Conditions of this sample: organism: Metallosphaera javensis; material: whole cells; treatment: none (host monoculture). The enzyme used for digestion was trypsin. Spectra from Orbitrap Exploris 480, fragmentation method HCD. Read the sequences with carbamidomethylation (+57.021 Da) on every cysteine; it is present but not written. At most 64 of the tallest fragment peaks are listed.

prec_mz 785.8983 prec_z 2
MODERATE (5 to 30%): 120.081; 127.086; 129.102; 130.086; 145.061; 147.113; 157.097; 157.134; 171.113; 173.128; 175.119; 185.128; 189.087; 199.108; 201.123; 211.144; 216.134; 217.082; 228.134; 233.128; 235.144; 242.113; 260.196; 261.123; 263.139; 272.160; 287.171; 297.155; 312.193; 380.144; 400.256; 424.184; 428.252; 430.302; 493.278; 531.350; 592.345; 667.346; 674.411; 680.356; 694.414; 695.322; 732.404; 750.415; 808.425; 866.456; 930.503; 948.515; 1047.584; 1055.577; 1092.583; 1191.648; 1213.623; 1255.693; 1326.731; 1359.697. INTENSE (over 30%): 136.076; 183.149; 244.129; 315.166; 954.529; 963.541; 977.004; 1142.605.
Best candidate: SEYVEPGQIFVFR
Probability correct: 90%
Mass error: -0.4 ppm | Cleavages seen: 5 of 12 | Order not fixed by the main ion series: S1-E2, P6-F12
Peak labels: 120.081 = immonium F; 136.076 = immonium Y; 175.119 = y1; 189.087 = a2; 217.082 = b2; 380.144 = b3; 963.541 = y8; 1092.583 = y9; 1191.648 = y10